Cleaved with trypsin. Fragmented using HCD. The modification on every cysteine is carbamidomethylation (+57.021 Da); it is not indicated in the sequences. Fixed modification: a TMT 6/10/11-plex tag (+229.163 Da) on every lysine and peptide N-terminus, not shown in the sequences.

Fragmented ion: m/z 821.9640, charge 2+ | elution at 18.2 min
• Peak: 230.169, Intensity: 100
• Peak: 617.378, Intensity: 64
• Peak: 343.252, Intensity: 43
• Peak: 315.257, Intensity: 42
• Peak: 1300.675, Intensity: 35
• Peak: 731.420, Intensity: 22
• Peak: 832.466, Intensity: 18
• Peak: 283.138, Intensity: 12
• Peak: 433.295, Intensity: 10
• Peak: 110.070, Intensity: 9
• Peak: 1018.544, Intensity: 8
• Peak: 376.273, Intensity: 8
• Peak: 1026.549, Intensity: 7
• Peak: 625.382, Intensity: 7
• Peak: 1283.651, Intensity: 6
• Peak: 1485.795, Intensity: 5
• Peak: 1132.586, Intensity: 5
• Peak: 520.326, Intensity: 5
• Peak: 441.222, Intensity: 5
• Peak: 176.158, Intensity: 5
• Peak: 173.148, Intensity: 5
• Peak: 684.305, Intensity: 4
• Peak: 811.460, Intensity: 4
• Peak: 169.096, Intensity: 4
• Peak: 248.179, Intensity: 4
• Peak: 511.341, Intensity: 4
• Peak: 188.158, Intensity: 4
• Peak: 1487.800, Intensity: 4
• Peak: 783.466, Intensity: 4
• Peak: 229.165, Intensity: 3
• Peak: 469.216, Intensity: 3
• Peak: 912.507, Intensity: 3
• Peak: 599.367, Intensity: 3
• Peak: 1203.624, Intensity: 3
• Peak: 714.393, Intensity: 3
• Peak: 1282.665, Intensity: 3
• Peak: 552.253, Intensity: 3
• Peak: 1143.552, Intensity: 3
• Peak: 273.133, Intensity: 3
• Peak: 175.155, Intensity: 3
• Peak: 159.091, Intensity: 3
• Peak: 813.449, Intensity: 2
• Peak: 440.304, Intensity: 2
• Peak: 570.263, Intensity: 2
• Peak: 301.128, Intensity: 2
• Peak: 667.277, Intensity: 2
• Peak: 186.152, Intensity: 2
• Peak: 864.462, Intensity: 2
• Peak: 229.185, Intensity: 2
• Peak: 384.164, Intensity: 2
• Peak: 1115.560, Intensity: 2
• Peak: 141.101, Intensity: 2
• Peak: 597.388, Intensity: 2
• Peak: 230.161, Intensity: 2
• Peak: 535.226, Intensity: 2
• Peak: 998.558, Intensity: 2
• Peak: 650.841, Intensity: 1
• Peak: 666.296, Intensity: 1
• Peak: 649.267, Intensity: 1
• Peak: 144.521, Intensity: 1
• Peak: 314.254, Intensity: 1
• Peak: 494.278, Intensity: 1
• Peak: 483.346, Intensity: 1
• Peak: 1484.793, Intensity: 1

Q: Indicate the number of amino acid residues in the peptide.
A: Length: 11 residues.

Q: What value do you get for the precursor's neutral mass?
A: It comes to 1641.913 Da, via (m/z − 1.00728) × 2.

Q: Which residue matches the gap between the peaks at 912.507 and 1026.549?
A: The step is 114.042; asparagine (N) has residue mass 114.043 and matches it.

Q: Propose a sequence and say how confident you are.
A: IPANWTNPSGK (high, 99%)

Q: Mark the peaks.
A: 376.273: y1 +K, 433.295: y2 +G, 520.326: y3 +S, 617.378: y4 +P, 731.420: y5 +N, 832.466: y6 +T, 1018.544: y7 +W, 1132.586: y8 +N, 1203.624: y9 +A, 1300.675: y10 +P, 650.841: y10 2+, 343.252: b1 +I, 440.304: b2 +P, 511.341: b3 +A, 625.382: b4 +N, 811.460: b5 +W, 912.507: b6 +T, 1026.549: b7 +N, 599.367: y4-H2O, 714.393: y5-NH3, 1115.560: y8-NH3, 1282.665: y10-H2O, 1283.651: y10-NH3, 315.257: a1, 483.346: a3, 597.388: a4, 783.466: a5, 998.558: a7, 813.449: parent-NH3 2+, 141.101: int PA-CO, 169.096: int PA, 273.133: int NW-CO, 283.138: int PAN, 301.128: int NW, 469.216: int PANW, 570.263: int PANWT, 684.305: int PANWTN, 159.091: imm W, 230.169: tag ion